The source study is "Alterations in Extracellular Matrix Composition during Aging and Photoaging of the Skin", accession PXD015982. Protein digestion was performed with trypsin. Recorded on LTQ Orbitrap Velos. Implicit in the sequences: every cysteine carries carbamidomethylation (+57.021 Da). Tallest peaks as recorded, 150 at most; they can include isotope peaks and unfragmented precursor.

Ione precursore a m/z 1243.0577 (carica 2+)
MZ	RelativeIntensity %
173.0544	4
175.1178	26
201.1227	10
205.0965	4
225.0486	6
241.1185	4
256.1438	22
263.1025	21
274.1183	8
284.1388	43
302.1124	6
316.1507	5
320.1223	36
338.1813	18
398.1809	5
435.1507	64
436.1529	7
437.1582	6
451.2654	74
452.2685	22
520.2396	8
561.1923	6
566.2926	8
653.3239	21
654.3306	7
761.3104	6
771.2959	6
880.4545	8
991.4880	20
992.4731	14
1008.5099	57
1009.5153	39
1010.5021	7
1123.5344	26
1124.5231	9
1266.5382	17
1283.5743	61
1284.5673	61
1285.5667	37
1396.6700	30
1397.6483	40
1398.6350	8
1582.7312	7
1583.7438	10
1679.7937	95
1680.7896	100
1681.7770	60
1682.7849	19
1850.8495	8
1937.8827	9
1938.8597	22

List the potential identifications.
DGFDISGNPWICDQNLSDLYR (confidence 99%)

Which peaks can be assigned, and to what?
y(1)	175.1178
y(2)	338.1813
y(3)	451.2654
y(4)	566.2926
y(5)	653.3239
y(7)	880.4545
y(8)	1008.5099
y(9)	1123.5344
y(10)	1283.5743
y(12)	1582.7312
y(13)	1679.7937
y(15)	1850.8495
y(16)	1937.8827
b(2)	173.0544
b(3)	320.1223
b(4)	435.1507
y(8)-NH3	991.4880
y(10)-NH3	1266.5382
b(3)-H2O	302.1124
int IS	201.1227
int GF	205.0965
int PW-CO	256.1438
int FD	263.1025
int PW	284.1388
int DIS	316.1507
int NPW	398.1809
b(4) iso1	436.1529
y(3) iso1	452.2685
y(5) iso1	654.3306
y(8) iso1	1009.5153
y(10) iso1	1284.5673
y(10) iso2	1285.5667
y(12) iso1	1583.7438
y(13) iso1	1680.7896

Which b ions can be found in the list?
b2, b3 and b4.

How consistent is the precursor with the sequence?
Calculated m/z 1243.0581 implies an error of -0.3 ppm.

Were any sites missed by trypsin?
No site was missed.